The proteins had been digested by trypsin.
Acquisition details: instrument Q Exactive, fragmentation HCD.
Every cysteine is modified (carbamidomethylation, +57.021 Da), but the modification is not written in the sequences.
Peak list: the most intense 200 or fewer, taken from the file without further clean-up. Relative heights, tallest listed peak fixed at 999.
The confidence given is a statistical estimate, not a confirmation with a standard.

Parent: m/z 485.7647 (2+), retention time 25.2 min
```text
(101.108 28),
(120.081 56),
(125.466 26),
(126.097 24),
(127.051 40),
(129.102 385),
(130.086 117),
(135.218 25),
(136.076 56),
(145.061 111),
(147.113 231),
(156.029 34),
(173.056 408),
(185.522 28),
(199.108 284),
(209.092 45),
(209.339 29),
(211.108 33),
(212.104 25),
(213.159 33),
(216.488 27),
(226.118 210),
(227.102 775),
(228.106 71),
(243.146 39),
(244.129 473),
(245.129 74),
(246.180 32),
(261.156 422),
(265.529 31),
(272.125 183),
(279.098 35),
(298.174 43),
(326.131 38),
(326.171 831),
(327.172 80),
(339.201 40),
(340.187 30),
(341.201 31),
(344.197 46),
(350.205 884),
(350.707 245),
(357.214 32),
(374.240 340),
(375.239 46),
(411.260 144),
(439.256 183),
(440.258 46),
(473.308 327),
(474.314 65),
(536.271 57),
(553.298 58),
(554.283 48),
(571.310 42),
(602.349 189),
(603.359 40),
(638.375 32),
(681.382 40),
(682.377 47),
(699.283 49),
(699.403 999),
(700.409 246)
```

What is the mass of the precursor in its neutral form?
The calculation (m/z − 1.00728) × 2 returns 969.515 Da.

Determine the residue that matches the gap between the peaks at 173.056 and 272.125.
Observed difference: 99.069. Matching residue: valine (V). Residue mass: 99.068.

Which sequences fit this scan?
1) DGVPEVLNK (99%)

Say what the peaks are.
imm. K = 101.108 | y1-H2O+ = 129.102 | y1-NH3+ = 130.086 | a2+ = 145.061 | y1+ = 147.113 | b2+ = 173.056 | int. PE-CO = 199.108 | int. PE-H2O = 209.092 | int. VL = 213.159 | int. PE = 227.102 | int. PE isotope = 228.106 | y2-H2O+ = 243.146 | a3+ = 244.129 | y2+ = 261.156 | b3+ = 272.125 | int. VPE = 326.171 | int. VPE isotope = 327.172 | y6-H2O++ = 341.201 | y6++ = 350.205 | y6++ isotope = 350.707 | y3-NH3+ = 357.214 | y3+ = 374.240 | int. PEVL = 439.256 | int. PEVL isotope = 440.258 | y4+ = 473.308 | y4+ isotope = 474.314 | int. PEVLN = 553.298 | y5+ = 602.349 | y6-NH3+ = 682.377 | y6+ = 699.403 | y6+ isotope = 700.409

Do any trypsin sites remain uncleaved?
None.

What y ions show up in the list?
y1, y2, y3, y4, y5 and y6.

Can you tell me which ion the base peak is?
The signal at m/z 699.403 corresponds to y6+, namely the last 6 residues (PEVLNK), charge 1+.